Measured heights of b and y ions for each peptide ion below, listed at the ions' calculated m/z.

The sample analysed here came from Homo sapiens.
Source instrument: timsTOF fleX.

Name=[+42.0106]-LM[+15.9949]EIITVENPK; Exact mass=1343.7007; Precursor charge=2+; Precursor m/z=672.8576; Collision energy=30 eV
• 358.208 : 999 y3
• 545.264 : 592 b4
• 586.320 : 564 y5
• 759.396 : 398 b6
• 800.451 : 305 y7
• 913.535 : 592 y8
• 1042.578 : 185 y9

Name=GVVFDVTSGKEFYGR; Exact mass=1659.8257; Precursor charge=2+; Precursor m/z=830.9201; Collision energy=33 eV
• 232.140 : 999 y2
• 518.261 : 369 b5
• 542.272 : 98 y4
• 617.329 : 282 b6
• 671.315 : 640 y5
• 856.431 : 782 y7
• 1044.511 : 402 y9
• 1143.579 : 119 y10
• 1405.675 : 706 y12

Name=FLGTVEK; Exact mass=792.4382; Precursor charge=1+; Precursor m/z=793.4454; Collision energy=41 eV
• 276.155 : 709 y2
• 375.224 : 612 y3
• 533.293 : 870 y5
• 646.377 : 634 y6
• 647.340 : 999 b6

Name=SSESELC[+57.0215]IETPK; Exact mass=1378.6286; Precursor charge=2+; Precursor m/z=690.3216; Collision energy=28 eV
• 244.166 : 926 y2
• 345.213 : 564 y3
• 391.146 : 749 b4
• 474.256 : 685 y4
• 520.189 : 588 b5
• 587.340 : 838 y5
• 633.273 : 403 b6
• 747.371 : 999 y6
• 793.303 : 588 b7
• 860.455 : 894 y7
• 906.387 : 266 b8
• 989.497 : 387 y8
• 1035.430 : 580 b9
• 1076.529 : 612 y9
• 1136.478 : 459 b10
• 1205.572 : 459 y10

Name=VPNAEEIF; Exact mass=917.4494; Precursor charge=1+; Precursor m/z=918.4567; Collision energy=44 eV
• 311.171 : 434 b3
• 511.251 : 90 b5
• 608.293 : 410 y5
• 640.294 : 500 b6
• 753.378 : 999 b7
• 819.388 : 385 y7

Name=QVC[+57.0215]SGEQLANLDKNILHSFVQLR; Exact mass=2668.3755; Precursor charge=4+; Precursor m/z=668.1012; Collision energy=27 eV
• 388.165 : 608 b3
• 532.218 : 546 b5
• 613.854 : 999 y10^2
• 662.398 : 340 y5
• 749.430 : 731 y6
• 779.370 : 927 b14^2
• 848.978 : 814 y14^2
• 884.497 : 700 y15^2
• 886.489 : 566 y7

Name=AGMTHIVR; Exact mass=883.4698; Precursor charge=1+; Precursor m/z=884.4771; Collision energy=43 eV
• 274.187 : 882 y2
• 387.271 : 779 y3
• 498.213 : 986 b5
• 524.330 : 779 y4
• 611.297 : 506 b6
• 710.365 : 415 b7
• 813.440 : 999 y7